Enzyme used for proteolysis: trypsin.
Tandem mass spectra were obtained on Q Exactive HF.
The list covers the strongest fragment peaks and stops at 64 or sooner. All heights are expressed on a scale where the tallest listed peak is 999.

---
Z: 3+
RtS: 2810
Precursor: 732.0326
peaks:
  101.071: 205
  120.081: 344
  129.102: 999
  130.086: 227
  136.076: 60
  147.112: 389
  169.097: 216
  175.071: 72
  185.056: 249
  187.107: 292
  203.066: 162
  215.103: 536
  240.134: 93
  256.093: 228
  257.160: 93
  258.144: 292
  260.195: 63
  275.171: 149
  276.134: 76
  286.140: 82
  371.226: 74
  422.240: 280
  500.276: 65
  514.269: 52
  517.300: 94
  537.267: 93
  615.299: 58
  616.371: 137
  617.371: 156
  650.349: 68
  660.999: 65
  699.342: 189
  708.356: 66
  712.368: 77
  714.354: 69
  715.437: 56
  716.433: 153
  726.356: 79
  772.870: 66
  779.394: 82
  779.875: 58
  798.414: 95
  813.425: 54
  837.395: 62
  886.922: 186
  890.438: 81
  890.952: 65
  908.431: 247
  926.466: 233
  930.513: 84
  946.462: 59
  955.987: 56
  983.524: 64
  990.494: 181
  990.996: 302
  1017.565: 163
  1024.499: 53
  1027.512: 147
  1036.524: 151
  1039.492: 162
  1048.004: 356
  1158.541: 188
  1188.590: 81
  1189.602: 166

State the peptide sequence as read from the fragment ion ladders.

At charge 3+, a precursor m/z of 732.0326 gives a neutral mass of 2193.076 Da.

y ladder, read from the C-terminal end, beginning with water plus a proton (19.018):
y1 147.112: +128.094 = K
y2 275.171: +128.059 = Q
y3 422.240: +147.069 = F
y4 537.267: +115.027 = D
y5 650.349: +113.082 = L/I
y6 779.394: +129.045 = E
y7 908.431: +129.037 = E
y8 1036.524: +128.093 = K
Last y -> MH+ (whole peptide): 1157.56 = residues not identified by this step

Take a proton (1.007) as the start and read the b series from the N-terminus:
b2 215.103: +214.096 = perhaps D + V (order unknown)
b3 286.140: +71.037 = A
b(n) 798.414: +512.274 = residues not identified by this step
b(n) 926.466: +128.052 = Q
b(n) 1027.512: +101.046 = T
b(n) 1158.541: +131.029 = M

Partial sequence: {214.096}A{512.274}QTMKEELDFQK. Read L as L or I.

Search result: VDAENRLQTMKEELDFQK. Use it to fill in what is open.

214.096: VD, 214.095 by calculation
512.274: ENRL, 512.271 by calculation
Total: 2193.074 Da calculated, 2193.076 Da from the precursor.

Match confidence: firm, 99%
Peak identities: 101.071 -> imm. Q, 120.081 -> imm. F, 129.102 -> y1-H2O, 130.086 -> y1-NH3, 147.112 -> y1, 187.107 -> a2, 215.103 -> b2, 257.160 -> y2-H2O, 258.144 -> a3, 275.171 -> y2, 276.134 -> internal FQ, 286.140 -> b3, 422.240 -> y3, 514.269 -> b9^2+, 537.267 -> y4, 650.349 -> y5, 699.342 -> b12-H2O^2+, 708.356 -> b12^2+, 726.356 -> prec-NH3^3+, 772.870 -> b13^2+, 779.394 -> y6, 798.414 -> b7, 886.922 -> b15^2+, 890.438 -> y7-H2O, 908.431 -> y7, 926.466 -> b8, 946.462 -> y15-NH3^2+, 990.494 -> y16^2+, 990.996 -> y16^2+ 13C, 1024.499 -> b17^2+, 1027.512 -> b9, 1036.524 -> y8, 1039.492 -> y17-NH3^2+, 1048.004 -> y17^2+, 1158.541 -> b10